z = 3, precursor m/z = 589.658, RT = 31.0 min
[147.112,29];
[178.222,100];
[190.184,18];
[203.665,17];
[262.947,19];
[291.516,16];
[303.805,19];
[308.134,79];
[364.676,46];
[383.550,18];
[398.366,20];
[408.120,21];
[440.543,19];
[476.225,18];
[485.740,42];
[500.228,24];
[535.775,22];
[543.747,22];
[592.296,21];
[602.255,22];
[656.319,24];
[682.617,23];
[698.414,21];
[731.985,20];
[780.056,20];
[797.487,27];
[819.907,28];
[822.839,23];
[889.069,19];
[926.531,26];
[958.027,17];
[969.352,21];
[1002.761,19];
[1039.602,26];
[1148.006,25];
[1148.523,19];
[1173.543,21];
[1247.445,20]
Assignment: HEPGH[Carbamidomethyl]LIEVNAGPVLK - 0.25 or H[Carbamidomethyl]EPGHLIEVNAGPVLK - 0.20 or [Carbamidomethyl]-HEPGHLIEVNAGPVLK - 0.20
Positional isomers that this scan does not fully resolve.
Assignments, assuming the first: y1 at 147.11 | b5^2 at 308.13 | b6^2 at 364.68 | b8^2 at 485.74 | b10^2 at 592.30 | b12^2 at 656.32 | y7 at 698.41 | y8 at 797.49 | y9 at 926.53 | y10 at 1039.60

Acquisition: Sample species: Mycolicibacterium smegmatis. The sample: material: cells; genotype: ApeB-FLAG; treatment: anhydrotetracycline induction; dose: 10 ng/mL anhydrotetracycline; time: exponential phase (6 h); medium: Middlebrook 7H9 with 0.2% glycerol and 0.05% Tween 80; extract: anti-FLAG immunoprecipitation eluate. Peptides were generated by digestion with trypsin. Measured on Orbitrap Fusion Lumos (HCD).